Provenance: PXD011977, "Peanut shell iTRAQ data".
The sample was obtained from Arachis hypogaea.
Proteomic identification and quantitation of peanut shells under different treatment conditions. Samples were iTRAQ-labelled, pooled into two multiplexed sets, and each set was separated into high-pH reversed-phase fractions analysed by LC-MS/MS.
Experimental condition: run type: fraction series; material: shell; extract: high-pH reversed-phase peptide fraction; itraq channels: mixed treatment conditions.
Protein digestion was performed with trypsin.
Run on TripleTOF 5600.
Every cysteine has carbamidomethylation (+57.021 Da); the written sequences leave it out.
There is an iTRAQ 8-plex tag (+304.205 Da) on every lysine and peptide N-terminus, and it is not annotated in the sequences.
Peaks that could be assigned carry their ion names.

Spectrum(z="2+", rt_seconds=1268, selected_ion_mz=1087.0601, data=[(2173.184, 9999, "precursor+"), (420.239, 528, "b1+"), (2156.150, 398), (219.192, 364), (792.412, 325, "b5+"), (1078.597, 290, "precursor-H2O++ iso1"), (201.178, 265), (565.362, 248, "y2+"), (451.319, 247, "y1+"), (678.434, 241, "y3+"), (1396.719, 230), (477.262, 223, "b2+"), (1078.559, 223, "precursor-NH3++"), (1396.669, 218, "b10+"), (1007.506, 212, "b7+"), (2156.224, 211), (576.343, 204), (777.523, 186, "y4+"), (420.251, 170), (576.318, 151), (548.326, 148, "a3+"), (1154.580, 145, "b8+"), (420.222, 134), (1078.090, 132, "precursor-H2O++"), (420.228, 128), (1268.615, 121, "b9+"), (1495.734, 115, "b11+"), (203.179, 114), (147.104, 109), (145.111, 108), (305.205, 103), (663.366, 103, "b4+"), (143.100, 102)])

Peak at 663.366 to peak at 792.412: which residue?
With a residue mass of 129.043, glutamate (E) matches the gap of 129.046.

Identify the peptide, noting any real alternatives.
DGVSESQFNQVLNK - 99%